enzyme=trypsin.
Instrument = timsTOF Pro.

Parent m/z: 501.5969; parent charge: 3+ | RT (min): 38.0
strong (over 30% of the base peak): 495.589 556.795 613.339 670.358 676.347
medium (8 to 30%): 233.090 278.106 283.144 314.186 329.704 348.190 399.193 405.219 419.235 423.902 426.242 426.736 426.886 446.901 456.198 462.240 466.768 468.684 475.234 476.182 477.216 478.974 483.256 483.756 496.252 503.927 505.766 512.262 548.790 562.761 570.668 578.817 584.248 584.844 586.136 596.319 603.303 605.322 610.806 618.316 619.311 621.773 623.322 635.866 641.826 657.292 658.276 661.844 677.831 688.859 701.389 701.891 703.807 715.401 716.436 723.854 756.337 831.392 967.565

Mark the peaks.
y_3 +SNK	348.190
y_8 2+	426.242
y_9 2+ +N	483.256
y_10 2+ +F	556.795
y_11 2+ +I	613.339
y_12 2+ +N	670.358
y_12-NH3 2+	661.844
p-H2O 3+	495.589
internal FNHG	456.198
internal IFNH	512.262
y_9 2+ M+1	483.756

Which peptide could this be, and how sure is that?
#1 YNIFNHGPIVSNK, 99%

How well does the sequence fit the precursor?
Calculated m/z: 501.5965; error: +0.7 ppm.

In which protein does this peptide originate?
RagB/SusD family nutrient uptake outer membrane protein (CE91St7_06020, A0AA37KCK7), residues 604 to 616 (not unique: other genes encoding it, 2).

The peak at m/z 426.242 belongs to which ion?
m/z 426.242 is assigned as y_8 2+, that is, the last 8 residues (HGPIVSNK), charge 2+.

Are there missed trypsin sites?
Missed sites: 0.